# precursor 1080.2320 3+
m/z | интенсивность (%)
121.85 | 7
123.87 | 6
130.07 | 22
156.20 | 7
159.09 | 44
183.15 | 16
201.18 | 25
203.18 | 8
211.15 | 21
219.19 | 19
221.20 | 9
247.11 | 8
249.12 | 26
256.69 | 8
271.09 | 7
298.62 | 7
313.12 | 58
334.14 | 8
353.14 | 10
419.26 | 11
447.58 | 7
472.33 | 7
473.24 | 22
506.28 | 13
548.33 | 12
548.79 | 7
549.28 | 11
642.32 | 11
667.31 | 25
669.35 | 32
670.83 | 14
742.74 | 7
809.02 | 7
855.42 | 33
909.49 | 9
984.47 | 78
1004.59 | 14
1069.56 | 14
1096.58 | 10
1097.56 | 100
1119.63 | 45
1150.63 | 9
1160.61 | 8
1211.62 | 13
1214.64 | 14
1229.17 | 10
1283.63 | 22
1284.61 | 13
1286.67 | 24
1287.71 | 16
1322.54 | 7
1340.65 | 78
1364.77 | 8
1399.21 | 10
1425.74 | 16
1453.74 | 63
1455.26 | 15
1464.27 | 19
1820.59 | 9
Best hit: (+304.21)-NSYWELWGLPLFDVK(+304.21)DPASVM(+15.99)F
Match confidence: very strong
PTMs: an iTRAQ 8-plex tag on the N-terminus, an iTRAQ 8-plex tag on K15 and oxidation on M21 | Calculated monoisotopic mass: 3237.6670 Da | Explained intensity: 65% | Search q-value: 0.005 | Protein match: Multifunctional fusion protein (rbcS, A0T0E2) | Precursor neutral mass: 3237.674 Da | Peptide ends: one end was not made by the enzyme | Order not fixed by the main ion series: P10-V14, P17-V20, M21-F22
Annotation: imm. W at 159.09, internal LP-CO at 183.15, internal LP at 211.15, internal VM(+15.99) at 247.11, y2-CH4SO at 249.12, y2 at 313.12, internal SVM(+15.99) at 334.14, b1 at 419.26, internal PLFD at 473.24, b2 at 506.28, y6 at 667.31, b3 at 669.35, b4 at 855.42, b5 at 984.47, a6 at 1069.56, b6 at 1097.56, y8 at 1214.64, b15 2+ at 1229.17, b7 at 1283.63, b16 2+ at 1286.67, b8 at 1340.65, a9 at 1425.74, b9 at 1453.74, b20-NH3 2+ at 1455.26

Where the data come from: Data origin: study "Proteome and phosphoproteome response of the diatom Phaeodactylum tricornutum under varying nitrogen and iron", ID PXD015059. The sample was obtained from Phaeodactylum tricornutum. Recorded for this sample: material: cells. The enzyme used for digestion was trypsin. Data acquired on LTQ Orbitrap Velos.